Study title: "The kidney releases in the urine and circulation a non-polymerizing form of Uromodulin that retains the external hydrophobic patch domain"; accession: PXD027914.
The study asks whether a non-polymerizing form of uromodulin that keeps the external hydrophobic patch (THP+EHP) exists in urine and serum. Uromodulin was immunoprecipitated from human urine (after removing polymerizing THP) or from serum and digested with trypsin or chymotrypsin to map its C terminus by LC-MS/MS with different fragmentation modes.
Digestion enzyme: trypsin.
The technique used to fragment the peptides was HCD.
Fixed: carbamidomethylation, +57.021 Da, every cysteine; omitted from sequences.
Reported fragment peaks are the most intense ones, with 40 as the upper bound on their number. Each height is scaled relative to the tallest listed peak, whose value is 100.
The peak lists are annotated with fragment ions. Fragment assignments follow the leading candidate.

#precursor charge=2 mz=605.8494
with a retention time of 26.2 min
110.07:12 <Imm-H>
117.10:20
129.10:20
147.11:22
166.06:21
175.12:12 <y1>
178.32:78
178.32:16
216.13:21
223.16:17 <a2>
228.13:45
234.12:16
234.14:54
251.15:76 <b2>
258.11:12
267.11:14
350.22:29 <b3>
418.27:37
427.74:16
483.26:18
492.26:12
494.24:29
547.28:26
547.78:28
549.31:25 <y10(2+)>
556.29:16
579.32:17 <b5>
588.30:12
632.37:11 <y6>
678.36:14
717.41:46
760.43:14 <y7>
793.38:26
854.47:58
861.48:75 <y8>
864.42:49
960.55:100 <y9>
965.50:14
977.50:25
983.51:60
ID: LHVTQTAITAR
Posterior probability: 0.99
Elemental formula: C52H91N17O16 | Explained intensity: 32% | Cleavages seen: 6 of 10 | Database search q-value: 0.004 | Order not shown by the fragments: T6-A10
Another precursor seems to contribute: VQEHIADALSK (2+), giving y1 147.11, b2 228.13, y2 234.14, y4 418.27, b4 494.24, b6 678.36, y7 717.41, b7 793.38, y8 854.47, b8 864.42, b9 977.50, y9 983.51